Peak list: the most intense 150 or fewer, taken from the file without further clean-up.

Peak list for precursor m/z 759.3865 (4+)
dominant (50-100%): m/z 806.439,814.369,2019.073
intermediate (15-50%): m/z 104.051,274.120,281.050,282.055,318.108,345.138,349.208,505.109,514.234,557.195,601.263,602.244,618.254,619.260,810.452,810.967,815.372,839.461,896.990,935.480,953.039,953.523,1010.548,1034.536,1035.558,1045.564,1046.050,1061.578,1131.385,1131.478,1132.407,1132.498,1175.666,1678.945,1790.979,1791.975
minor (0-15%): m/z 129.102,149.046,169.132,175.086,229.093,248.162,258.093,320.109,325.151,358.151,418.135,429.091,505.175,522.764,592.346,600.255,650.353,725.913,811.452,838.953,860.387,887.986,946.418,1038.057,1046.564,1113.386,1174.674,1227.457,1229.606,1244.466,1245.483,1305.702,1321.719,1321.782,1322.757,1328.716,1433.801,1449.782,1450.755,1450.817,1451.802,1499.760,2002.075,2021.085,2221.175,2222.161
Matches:
1) LC(cam)QESPVMADLNGGLQFLDNLKELTTK (firm)
Molecular formula: C131H216N34O44S2
Backbone bonds with an ion: 15 of 26
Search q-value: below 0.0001
Neutral mass: 3033.517 Da
Stretches of unproven order: L1-C2, Q3-S5, P6-V7, G14-L15, D19-L24, T26-K27
Fragment ions: y(2) (248.162) | y(3) (349.208) | y(9) (1061.578) | y(10) (1174.674) | y(11) (1321.719) | y(12) (1449.782) | y(14)²⁺ (810.452) | y(15)²⁺ (838.953) | y(16) (1790.979) | y(18) (2019.073) | y(19)²⁺ (1045.564) | y(20) (2221.175) | y(22)³⁺ (806.439) | b(2) (274.120) | b(5) (618.254) | b(7) (814.369) | b(10) (1131.478) | y(1)-H2O (129.102) | y(18)-NH3 (2002.075) | b(5)-H2O (600.255) | internal NGG (229.093) | internal QES (345.138) | internal C(cam)QE (418.135) | internal PVMAD (514.234) | M immonium (104.051) | b(7) 13C (815.372) | y(16) 13C (1791.975) | y(20) 13C (2222.161)

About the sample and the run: Sample details: organism: Schwanniomyces etchellsii; strain: CECT 11406; material: yeast cells. Protein digestion was performed with trypsin. What were the spectra measured on? TripleTOF 6600+.